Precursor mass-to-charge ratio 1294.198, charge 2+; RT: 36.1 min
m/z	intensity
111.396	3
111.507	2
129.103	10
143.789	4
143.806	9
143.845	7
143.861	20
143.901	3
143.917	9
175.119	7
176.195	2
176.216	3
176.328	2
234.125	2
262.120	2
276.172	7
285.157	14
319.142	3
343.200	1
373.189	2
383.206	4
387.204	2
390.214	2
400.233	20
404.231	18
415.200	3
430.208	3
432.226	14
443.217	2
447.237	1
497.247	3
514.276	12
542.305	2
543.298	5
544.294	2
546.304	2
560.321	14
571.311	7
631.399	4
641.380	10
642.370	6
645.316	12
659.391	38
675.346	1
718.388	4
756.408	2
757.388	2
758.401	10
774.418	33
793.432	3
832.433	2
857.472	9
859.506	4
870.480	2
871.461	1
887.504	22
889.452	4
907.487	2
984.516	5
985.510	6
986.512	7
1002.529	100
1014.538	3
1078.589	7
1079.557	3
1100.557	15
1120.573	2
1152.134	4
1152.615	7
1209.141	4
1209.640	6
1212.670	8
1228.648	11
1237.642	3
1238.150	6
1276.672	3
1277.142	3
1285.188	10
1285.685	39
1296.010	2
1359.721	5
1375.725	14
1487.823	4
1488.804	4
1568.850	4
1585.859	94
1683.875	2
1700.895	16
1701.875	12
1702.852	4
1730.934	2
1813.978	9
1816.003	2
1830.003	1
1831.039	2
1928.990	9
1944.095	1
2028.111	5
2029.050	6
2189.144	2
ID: IGNFKVDLDPIFKNEVIMNPQR (99%)
Mods: none | Calculated monoisotopic mass: 2586.3628 Da | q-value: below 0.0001 | From protein: DUF2193 domain-containing protein (MMP0961, Q6LYM9) | Residues: 403-424 | Observed mass: 2586.381 Da
Identified fragments: y1 (175.119) | internal-NF-CO (234.125) | internal-NF (262.120) | internal-FK (276.172) | b3 (285.157) | internal-GNF (319.142) | internal-KVD (343.200) | y3-NH3 (383.206) | internal-NFK (390.214) | y3 (400.233) | a4 (404.231) | b4-NH3 (415.200) | b4 (432.226) | internal-VDLD (443.217) | internal-GNFK (447.237) | y4-NH3 (497.247) | y4 (514.276) | b5-NH3 (543.298) | b5 (560.321) | a6 (631.399) | b6-H2O (641.380) | b6-NH3 (642.370) | y5 (645.316) | b6 (659.391) | b7-H2O (756.408) | b7-NH3 (757.388) | y6 (758.401) | b7 (774.418) | y13²⁺ (793.432) | y7 (857.472) | a8 (859.506) | b8-NH3 (870.480) | b8 (887.504) | y15²⁺ (907.487) | b9-H2O (984.516) | b9-NH3 (985.510) | y8 (986.512) | b9 (1002.529) | y17²⁺ (1014.538) | y18²⁺ (1078.589) | y9 (1100.557) | y20²⁺ (1209.141) | y20²⁺ 13C (1209.640) | b11 (1212.670) | y10 (1228.648) | y21²⁺ (1237.642) | y21²⁺ 13C (1238.150) | parent-H2O²⁺ (1285.188) | parent-NH3²⁺ (1285.685) | y11 (1375.725) | b13 (1487.823) | y12 (1488.804) | y13 (1585.859) | y14 (1700.895) | y15 (1813.978) | b16 (1830.003) | y16 (1928.990)

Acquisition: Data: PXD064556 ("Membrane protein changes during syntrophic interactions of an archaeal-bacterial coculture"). Organisms in this study: Nitratidesulfovibrio vulgaris str. Hildenborough and Methanococcus maripaludis S2. Sample details: material: whole cells; medium: CCMA medium, anaerobic, 37 °C; time: stationary phase. The enzyme used for digestion was trypsin. Spectra from Orbitrap Exploris 480, fragmentation method HCD.